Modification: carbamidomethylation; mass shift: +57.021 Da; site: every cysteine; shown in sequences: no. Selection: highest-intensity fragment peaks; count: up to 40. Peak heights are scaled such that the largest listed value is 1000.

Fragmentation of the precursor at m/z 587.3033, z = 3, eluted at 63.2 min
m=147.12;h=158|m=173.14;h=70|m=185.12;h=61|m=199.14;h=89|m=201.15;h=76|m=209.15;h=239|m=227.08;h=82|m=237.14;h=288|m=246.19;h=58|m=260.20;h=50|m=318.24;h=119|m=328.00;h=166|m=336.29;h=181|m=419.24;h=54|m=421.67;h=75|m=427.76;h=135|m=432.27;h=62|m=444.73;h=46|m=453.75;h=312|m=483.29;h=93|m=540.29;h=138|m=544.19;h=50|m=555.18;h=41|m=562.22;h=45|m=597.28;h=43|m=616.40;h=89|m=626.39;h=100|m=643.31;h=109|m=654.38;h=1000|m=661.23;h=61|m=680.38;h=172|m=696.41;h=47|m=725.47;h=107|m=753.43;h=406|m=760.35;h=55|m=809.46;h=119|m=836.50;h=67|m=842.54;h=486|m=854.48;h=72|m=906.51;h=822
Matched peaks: 147.12 -> y1 | 246.19 -> y2 | 173.14 -> y3^2 | 432.27 -> y4 | 680.38 -> y6 | 809.46 -> y7 | 906.51 -> y8 | 453.75 -> y8^2 | 237.14 -> b2 | 336.29 -> b3 | 483.29 -> b4 | 540.29 -> b5 | 654.38 -> b6 | 328.00 -> b6^2 | 753.43 -> b7 | 854.48 -> b8 | 427.76 -> b8^2 | 562.22 -> y5-NH3 | 444.73 -> y8-H2O^2 | 318.24 -> b3-H2O | 836.50 -> b8-H2O | 209.15 -> a2 | 626.39 -> a6 | 725.47 -> a7
Candidates:
1) HVVFGNVTPETM(ox)SVVK, near certain
Formula: C78H126N20O24S | Mass error: -5.3 ppm | Matched intensity: 77% | Protein: Peptidyl-prolyl cis-trans isomerase (AB1Y20_022362, A0AB34JIL1) | Residues: 133-148 | Species: Prymnesium parvum | Neutral mass: 1758.888 Da

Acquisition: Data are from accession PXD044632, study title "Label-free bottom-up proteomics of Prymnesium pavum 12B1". Organism of origin: Prymnesium parvum. Proteins were subjected to digestion with trypsin. Fragmentation by HCD; spectra measured on Orbitrap Fusion. Fragment tolerance: 0.5 m/z.